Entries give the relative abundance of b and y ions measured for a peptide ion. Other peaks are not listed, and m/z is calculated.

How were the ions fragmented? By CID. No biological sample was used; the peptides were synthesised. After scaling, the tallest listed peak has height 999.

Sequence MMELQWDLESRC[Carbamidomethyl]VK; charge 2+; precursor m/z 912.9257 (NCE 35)
263.09	34	b2
392.13	230	b3
406.21	59	y3
446.24	14	y7^2
505.21	113	b4
562.31	71	y4
596.79	63	y9^2
633.27	136	b5
649.35	483	y5
660.82	51	y10^2
710.32	73	b11^2
717.36	405	y11^2
778.39	292	y6
781.89	287	y12^2
790.34	60	b12^2
819.35	110	b6
839.87	43	b13^2
847.41	151	y13^2
891.47	999	y7
934.38	129	b7
1006.50	461	y8
1047.46	114	b8
1176.51	103	b9
1192.58	727	y9
1263.54	23	b10
1320.64	280	y10
1419.64	97	b11
1433.72	70	y11
1562.76	46	y12
1579.67	54	b12
1678.74	175	b13
1693.80	8	y13

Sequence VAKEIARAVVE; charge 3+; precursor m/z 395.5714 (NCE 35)
148.06	160	y1
150.11	2	b3^2
171.11	10	b2
247.13	47	y2
271.17	4	b5^2
287.17	4	y5^2
299.21	7	b3
306.69	10	b6^2
322.69	12	y6^2
379.23	44	y7^2
384.74	27	b7^2
417.23	4	y4
420.26	8	b8^2
428.25	4	b4
443.75	3	y8^2
469.79	295	b9^2
507.80	15	y9^2
519.33	999	b10^2
541.33	6	b5
543.32	36	y10^2
573.34	17	y5
612.37	2	b6
644.37	14	y6
768.47	8	b7
839.51	1	b8
938.58	5	b9

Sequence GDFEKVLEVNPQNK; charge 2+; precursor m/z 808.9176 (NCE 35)
261.16	69	y2
320.12	39	b3
389.21	18	y3
395.21	1	b7^2
449.17	157	b4
471.26	5	y8^2
486.27	652	y4
509.27	1	b9^2
566.29	24	b10^2
577.26	126	b5
584.84	161	y10^2
600.31	656	y5
649.36	52	y11^2
676.33	599	b6
678.84	6	b12^2
699.38	461	y6
722.89	763	y12^2
735.86	26	b13^2
780.41	24	y13^2
789.41	465	b7
828.42	586	y7
918.46	315	b8
941.51	999	y8
1017.53	677	b9
1040.57	660	y9
1131.57	443	b10
1168.67	130	y10
1228.62	28	b11
1297.71	13	y11
1356.68	90	b12
1470.72	44	b13

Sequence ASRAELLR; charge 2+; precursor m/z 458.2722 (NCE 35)
159.08	35	b2
175.12	507	y1
193.61	2	b4^2
258.13	8	b5^2
265.67	6	y4^2
288.20	102	y2
314.67	20	b6^2
315.18	167	b3
371.22	173	b7^2
379.24	113	y6^2
386.21	57	b4
401.29	576	y3
422.75	73	y7^2
515.26	486	b5
530.33	216	y4
601.37	657	y5
628.34	437	b6
741.43	999	b7
757.47	3	y6

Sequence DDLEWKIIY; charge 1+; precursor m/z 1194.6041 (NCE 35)
344.15	9	b3
408.25	1	y3
473.19	90	b4
536.34	57	y4
659.27	344	b5
722.42	81	y5
787.36	120	b6
851.47	9	y6
900.45	999	b7
964.55	72	y7
1013.53	982	b8
1079.58	46	y8

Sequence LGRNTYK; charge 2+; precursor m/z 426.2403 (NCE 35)
147.11	221	y1
171.11	10	b2
263.14	9	y4^2
271.66	13	b5^2
310.18	118	y2
327.21	46	b3
341.19	30	y5^2
353.19	23	b6^2
369.70	165	y6^2
411.22	60	y3
441.26	44	b4
525.27	51	y4
542.30	214	b5
681.37	17	y5
705.37	999	b6
738.39	70	y6

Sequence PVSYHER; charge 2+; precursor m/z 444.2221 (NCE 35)
175.12	73	y1
197.13	178	b2
284.16	50	b3
302.65	6	y4^2
304.16	38	y2
346.16	78	y5^2
357.17	6	b6^2
395.70	105	y6^2
441.22	1	y3
447.22	1	b4
584.28	27	b5
604.28	99	y4
691.32	999	y5
713.33	52	b6
790.38	220	y6

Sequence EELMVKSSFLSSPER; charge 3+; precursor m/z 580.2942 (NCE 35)
175.12	25	y1
201.11	52	y3^2
244.63	28	y4^2
259.09	34	b2
288.14	41	y5^2
304.16	13	y2
344.68	87	y6^2
365.69	18	b6^2
372.18	21	b3
401.21	296	y3
409.21	103	b7^2
452.73	22	b8^2
488.25	254	y4
503.22	37	b4
505.25	14	y9^2
526.26	123	b9^2
569.30	999	y10^2
575.28	756	y5
582.80	4	b10^2
602.29	51	b5
618.83	237	y11^2
626.32	40	b11^2
669.83	41	b12^2
684.35	164	y12^2
688.36	138	y6
718.36	28	b13^2
730.38	18	b6
740.90	187	y13^2
782.88	29	b14^2
805.42	96	y14^2
817.41	18	b7
835.43	15	y7
904.44	6	b8
1051.51	36	b9
1164.60	8	b10

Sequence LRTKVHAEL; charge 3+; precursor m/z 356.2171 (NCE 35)
132.10	83	y1
186.12	1	b3^2
250.17	6	b4^2
261.14	8	y2
270.19	38	b2
284.66	2	y5^2
299.71	13	b5^2
332.18	15	y3
348.71	3	y6^2
368.23	186	b6^2
371.24	3	b3
399.23	7	y7^2
403.75	149	b7^2
468.27	999	b8^2
469.24	474	y4
477.28	141	y8^2
499.34	6	b4
568.31	5	y5
598.40	4	b5
696.40	1	y6
735.46	2	b6
797.45	1	y7
806.50	1	b7

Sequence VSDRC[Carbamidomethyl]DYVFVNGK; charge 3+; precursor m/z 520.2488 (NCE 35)
147.11	1	y1
187.11	19	b2
204.13	8	y2
209.13	8	y4^2
282.66	81	y5^2
302.13	10	b3
318.18	45	y3
332.19	78	y6^2
367.15	37	b6^2
413.73	44	y7^2
417.25	210	y4
448.68	308	b7^2
458.24	15	b4
471.24	14	y8^2
498.22	669	b8^2
551.26	6	y9^2
564.31	999	y5
571.75	114	b9^2
618.27	16	b5
621.28	45	b10^2
629.31	33	y10^2
663.38	277	y6
678.31	17	b11^2
686.82	237	y11^2
706.82	22	b12^2
730.34	206	y12^2
733.29	53	b6
826.45	33	y7
896.36	274	b7
941.47	11	y8
995.43	54	b8
1142.49	5	b9